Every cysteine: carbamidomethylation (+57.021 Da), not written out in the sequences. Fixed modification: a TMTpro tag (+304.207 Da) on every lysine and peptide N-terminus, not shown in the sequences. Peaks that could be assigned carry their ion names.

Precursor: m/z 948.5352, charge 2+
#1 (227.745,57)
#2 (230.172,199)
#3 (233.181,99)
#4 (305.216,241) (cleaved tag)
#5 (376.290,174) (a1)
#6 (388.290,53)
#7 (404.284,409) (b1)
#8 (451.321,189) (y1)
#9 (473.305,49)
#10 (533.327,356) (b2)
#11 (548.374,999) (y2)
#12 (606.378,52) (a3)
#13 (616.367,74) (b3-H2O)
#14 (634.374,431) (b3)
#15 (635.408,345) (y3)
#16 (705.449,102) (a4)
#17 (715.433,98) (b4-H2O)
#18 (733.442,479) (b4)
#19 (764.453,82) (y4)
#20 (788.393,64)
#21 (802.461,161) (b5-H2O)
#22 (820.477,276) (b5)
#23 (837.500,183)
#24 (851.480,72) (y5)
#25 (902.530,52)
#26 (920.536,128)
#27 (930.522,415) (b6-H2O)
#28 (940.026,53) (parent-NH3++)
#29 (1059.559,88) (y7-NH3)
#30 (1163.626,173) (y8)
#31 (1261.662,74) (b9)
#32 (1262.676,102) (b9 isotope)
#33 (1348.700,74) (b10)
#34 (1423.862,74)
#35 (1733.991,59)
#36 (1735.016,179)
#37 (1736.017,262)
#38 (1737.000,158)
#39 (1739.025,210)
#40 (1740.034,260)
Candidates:
* VETVSQPSESPK	99%
Error: +3.2 ppm
Backbone bonds with an ion: 10 of 11
Protein: Protein SCAF11 (SCAF11, Q99590)
Order taken from the database: Q6-P7

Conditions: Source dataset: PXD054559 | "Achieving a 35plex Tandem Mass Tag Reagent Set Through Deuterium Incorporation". The sample comes from Homo sapiens. Experimental condition: material: cells. Digestion: trypsin. The technique used to fragment the peptides was HCD.